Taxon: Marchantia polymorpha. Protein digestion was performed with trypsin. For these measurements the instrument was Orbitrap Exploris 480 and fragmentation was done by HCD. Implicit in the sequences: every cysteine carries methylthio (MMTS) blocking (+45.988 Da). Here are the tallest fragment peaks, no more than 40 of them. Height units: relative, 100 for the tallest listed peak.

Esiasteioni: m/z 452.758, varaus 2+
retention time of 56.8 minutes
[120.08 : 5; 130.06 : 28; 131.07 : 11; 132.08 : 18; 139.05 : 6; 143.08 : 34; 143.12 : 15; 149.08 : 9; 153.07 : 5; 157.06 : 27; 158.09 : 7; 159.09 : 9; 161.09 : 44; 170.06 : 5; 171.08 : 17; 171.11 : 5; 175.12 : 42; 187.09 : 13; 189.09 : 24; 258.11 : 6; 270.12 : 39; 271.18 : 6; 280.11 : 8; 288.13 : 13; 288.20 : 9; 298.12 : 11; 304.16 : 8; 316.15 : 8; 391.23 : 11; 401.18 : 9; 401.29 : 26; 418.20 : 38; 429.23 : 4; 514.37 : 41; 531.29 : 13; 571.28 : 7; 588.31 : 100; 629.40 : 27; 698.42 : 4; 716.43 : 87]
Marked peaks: y6 at 716.43; a2 at 161.09; y1 at 175.12; y4 at 514.37; y5 at 629.40; y3 at 401.29; b2 at 189.09; b2-H2O at 171.08; y2 at 288.20; internal SDI at 316.15; y1-NH3 at 158.09; y2-NH3 at 271.18; b3-H2O at 258.11; internal SDIL at 429.23; y6-H2O at 698.42
Candidate: STSDILLR
Chance of being right: 0.99
Mods: none
Monoisotopic mass: 903.5025 Da
Matched intensity: 44%
Bonds covered: 6 of 7
Observed mass: 903.501 Da